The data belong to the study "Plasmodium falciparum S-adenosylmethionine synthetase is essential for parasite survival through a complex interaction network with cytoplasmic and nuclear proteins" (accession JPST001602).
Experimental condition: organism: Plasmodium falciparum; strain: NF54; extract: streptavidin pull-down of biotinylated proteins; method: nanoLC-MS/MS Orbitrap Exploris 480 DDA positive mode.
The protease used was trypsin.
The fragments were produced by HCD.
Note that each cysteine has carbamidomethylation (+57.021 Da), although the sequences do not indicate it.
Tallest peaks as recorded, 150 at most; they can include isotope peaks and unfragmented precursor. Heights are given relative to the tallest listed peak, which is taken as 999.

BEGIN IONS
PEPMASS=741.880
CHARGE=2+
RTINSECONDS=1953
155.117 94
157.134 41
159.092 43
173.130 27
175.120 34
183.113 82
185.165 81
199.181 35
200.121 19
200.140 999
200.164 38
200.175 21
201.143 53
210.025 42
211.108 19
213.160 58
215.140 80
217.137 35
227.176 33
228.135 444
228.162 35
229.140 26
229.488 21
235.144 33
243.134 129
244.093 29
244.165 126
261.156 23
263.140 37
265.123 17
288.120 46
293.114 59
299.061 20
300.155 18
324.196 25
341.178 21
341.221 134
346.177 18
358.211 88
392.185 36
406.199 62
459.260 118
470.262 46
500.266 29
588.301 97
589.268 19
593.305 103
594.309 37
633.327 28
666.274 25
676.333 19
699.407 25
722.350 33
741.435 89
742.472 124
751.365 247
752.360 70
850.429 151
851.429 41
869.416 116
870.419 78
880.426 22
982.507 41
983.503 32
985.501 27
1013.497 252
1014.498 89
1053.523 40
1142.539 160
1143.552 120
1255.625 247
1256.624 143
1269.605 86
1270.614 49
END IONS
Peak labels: int IL-CO 199.181; a2+ 200.140; a2+ iso1 201.143; b2-NH3+ 211.108; int LE-CO 215.140; int IL 227.176; b2+ 228.135; b2+ iso1 229.140; int YV-CO 235.144; int LE 243.134; y2+ 244.165; int YV 263.140; int EY 293.114; b3-NH3+ 324.196; b3+ 341.221; y3+ 358.211; int EYV 392.185; int LEY 406.199; y4+ 459.260; b4+ 470.262; y5+ 588.301; b5+ 633.327; y6+ 751.365; y7+ 850.429; y7+ iso1 851.429; y8+ 1013.497; y8+ iso1 1014.498; y9+ 1142.539; y9+ iso1 1143.552; y10+ 1255.625; y10+ iso1 1256.624
Best candidate: NILEYVYETNPK (99%)
Modified residues: none
Chemical formula: C68H103N15O22
Explained intensity: 68%
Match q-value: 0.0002
Measured neutral mass: 1481.745 Da
Residues whose order the peaks leave open: N1-I2, P11-K12
Another precursor seems to contribute: IVTDALFEPTYGR [z=2] - y1+ 175.120; b2+ 213.160; y5+ 593.305; y6+ 722.350; y7+ 869.416; y8+ 982.507